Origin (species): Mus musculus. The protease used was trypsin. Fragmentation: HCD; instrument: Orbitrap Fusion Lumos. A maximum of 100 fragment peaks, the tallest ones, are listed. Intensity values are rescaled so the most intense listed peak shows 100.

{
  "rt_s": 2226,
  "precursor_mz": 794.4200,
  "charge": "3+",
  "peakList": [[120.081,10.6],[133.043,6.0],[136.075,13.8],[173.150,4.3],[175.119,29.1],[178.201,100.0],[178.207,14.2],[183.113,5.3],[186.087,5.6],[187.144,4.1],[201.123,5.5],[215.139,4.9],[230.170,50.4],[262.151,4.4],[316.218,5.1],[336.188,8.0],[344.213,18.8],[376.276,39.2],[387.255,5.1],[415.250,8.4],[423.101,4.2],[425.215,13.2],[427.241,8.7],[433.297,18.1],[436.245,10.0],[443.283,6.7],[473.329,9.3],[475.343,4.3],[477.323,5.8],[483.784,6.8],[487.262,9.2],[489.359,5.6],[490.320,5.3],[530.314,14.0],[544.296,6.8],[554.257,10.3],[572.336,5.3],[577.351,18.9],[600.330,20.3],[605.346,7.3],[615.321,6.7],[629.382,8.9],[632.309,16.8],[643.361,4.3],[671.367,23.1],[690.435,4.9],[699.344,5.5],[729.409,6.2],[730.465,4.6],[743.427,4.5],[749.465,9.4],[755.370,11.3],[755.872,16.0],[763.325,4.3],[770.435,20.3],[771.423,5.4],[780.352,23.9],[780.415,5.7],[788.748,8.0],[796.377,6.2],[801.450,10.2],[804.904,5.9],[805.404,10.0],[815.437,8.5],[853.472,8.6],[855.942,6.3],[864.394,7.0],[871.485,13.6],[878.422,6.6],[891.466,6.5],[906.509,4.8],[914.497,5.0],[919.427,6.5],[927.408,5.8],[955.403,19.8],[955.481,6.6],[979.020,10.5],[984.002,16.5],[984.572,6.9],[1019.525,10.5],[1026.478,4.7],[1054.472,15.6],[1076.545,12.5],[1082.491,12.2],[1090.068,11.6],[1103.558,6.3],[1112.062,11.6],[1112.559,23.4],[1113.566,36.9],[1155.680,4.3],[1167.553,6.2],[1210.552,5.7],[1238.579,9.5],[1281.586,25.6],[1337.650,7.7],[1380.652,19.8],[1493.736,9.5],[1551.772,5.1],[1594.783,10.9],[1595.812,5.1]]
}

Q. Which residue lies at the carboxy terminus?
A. Arginine, written R.

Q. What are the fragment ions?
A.
136.075	imm(Y)
175.119	y1
230.170	intact tag
262.151	y2
316.218	a1
344.213	b1
387.255	a2
415.250	b2
425.215	y3
554.257	y4
572.336	a4
600.330	b4
671.367	b5
699.344	y11²⁺
763.325	y6-NH3
770.435	b6
780.352	y6
788.748	precursor-NH3³⁺
801.450	b13²⁺
853.472	b7-H2O
855.942	y14²⁺
871.485	b7
891.466	y15²⁺
914.497	b15²⁺
919.427	y7-NH3
979.020	b16²⁺
984.002	y17²⁺
984.572	b8
1019.525	y18²⁺
1082.491	y8-NH3
1210.552	y9-NH3
1281.586	y10-NH3
1380.652	y11-NH3
1493.736	y12-NH3
1594.783	y13-NH3

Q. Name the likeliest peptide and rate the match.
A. {"(+229.16)-NAGQAVTIVAQYRPEEYSR": "99%"}

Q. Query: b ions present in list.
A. b1, b2, b4, b5, b6, b7, b8, b13, b15 and b16.